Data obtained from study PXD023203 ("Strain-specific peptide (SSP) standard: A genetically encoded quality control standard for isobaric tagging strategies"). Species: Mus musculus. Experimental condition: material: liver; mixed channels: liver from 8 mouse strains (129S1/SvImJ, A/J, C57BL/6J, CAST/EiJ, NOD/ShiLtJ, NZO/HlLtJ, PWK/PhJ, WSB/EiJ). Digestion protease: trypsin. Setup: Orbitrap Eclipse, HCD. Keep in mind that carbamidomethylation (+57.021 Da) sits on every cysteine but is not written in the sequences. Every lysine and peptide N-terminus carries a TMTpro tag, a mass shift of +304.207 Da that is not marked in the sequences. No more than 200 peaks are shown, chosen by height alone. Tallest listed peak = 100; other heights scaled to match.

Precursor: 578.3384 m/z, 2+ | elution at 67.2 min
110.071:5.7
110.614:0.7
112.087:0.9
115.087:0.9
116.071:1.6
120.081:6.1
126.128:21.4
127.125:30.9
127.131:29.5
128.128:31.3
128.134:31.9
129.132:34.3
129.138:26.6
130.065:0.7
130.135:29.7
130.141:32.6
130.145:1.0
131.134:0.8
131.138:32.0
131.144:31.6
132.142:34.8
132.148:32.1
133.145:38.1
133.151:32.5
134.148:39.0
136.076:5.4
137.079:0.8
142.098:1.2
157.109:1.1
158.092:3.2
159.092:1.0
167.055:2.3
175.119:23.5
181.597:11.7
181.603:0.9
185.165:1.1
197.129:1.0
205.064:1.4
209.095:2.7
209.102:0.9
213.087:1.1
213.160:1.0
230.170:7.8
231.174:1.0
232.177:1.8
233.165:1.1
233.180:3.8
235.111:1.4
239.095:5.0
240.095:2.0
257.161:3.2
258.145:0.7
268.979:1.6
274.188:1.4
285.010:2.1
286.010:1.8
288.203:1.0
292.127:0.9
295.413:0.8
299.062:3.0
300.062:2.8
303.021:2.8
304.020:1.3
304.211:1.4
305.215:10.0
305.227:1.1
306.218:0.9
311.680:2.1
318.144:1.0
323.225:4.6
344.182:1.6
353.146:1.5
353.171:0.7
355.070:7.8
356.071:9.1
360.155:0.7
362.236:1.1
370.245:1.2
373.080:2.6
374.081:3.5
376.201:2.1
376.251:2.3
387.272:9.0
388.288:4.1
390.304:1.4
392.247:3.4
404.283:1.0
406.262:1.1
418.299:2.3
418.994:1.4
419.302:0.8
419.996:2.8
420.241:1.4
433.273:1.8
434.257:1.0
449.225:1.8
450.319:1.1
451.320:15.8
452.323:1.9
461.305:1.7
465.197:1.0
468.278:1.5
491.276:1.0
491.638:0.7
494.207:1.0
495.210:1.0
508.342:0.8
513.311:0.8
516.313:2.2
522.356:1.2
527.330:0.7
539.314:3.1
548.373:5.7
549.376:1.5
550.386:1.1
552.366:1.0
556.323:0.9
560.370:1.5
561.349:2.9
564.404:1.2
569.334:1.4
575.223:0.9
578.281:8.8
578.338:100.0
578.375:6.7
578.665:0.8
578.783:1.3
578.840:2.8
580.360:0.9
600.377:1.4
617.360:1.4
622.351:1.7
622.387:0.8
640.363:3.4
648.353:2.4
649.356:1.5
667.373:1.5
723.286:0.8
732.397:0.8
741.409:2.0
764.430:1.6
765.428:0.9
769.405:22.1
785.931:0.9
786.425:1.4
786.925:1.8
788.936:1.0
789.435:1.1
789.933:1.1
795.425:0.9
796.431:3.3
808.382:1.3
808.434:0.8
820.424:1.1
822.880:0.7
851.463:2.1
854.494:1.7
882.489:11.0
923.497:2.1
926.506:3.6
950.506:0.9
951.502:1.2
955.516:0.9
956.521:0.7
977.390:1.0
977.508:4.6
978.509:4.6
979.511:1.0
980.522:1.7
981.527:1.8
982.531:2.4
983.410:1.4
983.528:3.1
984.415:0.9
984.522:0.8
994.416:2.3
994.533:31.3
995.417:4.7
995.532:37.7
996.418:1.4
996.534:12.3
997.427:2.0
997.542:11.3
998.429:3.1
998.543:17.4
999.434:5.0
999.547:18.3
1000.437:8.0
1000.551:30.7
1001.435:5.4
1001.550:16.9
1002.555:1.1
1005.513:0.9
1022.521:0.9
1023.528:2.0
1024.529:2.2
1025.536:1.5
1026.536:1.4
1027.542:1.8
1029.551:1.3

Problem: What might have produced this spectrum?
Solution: {"SFTELVR": "99%"}

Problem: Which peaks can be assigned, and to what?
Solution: 578.338 precursor^2; 134.148 reporter ion; 133.145 reporter ion; 132.142 reporter ion; 129.132 reporter ion; 130.141 reporter ion; 133.151 reporter ion; 132.148 reporter ion; 131.138 reporter ion; 128.134 reporter ion; 131.144 reporter ion; 128.128 reporter ion; 127.125 reporter ion; 130.135 reporter ion; 127.131 reporter ion; 129.138 reporter ion; 175.119 y1; 769.405 b4; 126.128 reporter ion; 882.489 b5; 305.215 intact tag; 387.272 y3; 120.081 immonium F; 640.363 b3; 392.247 b1; 257.161 y2-17; 158.092 y1-17; 539.314 b2; 516.313 y4; 741.409 a4; 854.494 a5; 622.351 b3-18; 344.182 int TEL; 764.430 y6; 569.334 precursor-18^2; 274.188 y2; 617.360 y5; 370.245 y3-17; 157.109 y1-18; 130.145 reporter ion; 306.218 intact tag M+1; 765.428 y6 M+1; 112.087 immonium R-17; 131.134 reporter ion